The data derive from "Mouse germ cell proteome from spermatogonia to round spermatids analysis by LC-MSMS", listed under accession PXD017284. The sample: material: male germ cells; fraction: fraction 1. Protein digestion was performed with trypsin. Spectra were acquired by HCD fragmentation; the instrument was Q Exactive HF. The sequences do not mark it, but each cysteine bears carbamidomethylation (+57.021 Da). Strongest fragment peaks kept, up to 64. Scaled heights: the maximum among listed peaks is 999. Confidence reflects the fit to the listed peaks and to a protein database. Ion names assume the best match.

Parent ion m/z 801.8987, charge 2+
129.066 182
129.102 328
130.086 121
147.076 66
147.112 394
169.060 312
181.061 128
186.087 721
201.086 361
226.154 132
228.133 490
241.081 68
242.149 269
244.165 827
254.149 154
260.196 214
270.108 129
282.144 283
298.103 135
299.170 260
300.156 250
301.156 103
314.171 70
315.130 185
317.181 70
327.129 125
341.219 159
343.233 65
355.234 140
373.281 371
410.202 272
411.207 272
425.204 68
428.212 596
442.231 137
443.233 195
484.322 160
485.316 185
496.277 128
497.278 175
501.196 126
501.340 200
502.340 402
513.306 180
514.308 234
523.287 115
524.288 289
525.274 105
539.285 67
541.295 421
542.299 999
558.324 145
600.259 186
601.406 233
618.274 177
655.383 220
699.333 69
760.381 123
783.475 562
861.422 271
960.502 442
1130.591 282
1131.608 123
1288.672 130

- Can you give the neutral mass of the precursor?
  Subtract 1.00728 from the m/z and multiply the result by 2: 1601.783 Da.

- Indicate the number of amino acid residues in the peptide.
  Number of residues: 17.

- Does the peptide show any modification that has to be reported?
  No, none to report.

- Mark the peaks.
  y1-H2O 129.102, y1-NH3 130.086, y1 147.112, b2-NH3 169.060, b2 186.087, y2-H2O 226.154, internal AGI 242.149, y2 244.165, b3-NH3 298.103, b3 315.130, internal AGIV 341.219, y3 343.233, y6-NH3 541.295, y6 558.324, y8 760.381, y9 861.422, y10 960.502, y12 1130.591, y14 1288.672

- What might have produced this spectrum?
  GQESAGIVTSDGSAVPK
Certainty: 99%
Other candidates: -

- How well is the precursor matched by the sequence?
  Calculated m/z: 801.9021; error: -4.3 ppm.

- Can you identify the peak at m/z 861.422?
  At m/z 861.422 the ion is y9, which denotes the last 9 residues (TSDGSAVPK), charge 1+.